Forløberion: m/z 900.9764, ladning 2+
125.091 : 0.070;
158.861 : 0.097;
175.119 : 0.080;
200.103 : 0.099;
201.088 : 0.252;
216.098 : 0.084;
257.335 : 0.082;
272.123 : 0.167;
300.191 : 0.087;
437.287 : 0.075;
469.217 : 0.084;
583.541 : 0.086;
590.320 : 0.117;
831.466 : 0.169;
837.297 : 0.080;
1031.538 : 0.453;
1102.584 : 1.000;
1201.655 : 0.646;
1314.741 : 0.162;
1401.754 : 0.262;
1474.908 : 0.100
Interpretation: AEAQSLVAEAQLTNVTR (secure, 99%)
Elemental formula: C75H129N23O28 | Mass error: +0.3 ppm | Share of listed intensity explained: 84% | Bonds covered: 10 of 16 | Protein: Sphingolipid long chain base-responsive protein LSP1 (ASPBRDRAFT_25232, A0A1L9V0Y8) | Protein positions: 530-546 | Organism: Aspergillus brasiliensis | Precursor neutral mass: 1799.938 Da
Fragment ions:
y1	175.119
int AQ	200.103
b2	201.088
int QS	216.098
b3	272.123
int SLV	300.191
y5	590.320
y7	831.466
y9	1031.538
y10	1102.584
y11	1201.655
y12	1314.741
y13	1401.754

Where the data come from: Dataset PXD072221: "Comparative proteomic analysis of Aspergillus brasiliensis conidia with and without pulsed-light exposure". The sample was sourced from Aspergillus brasiliensis CBS 101740. Conditions of this sample: strain: CBS 101740; material: conidia; treatment: untreated control; dose: 0 J/cm2. Digestion: trypsin. The experiment used Q Exactive HF as its mass spectrometer.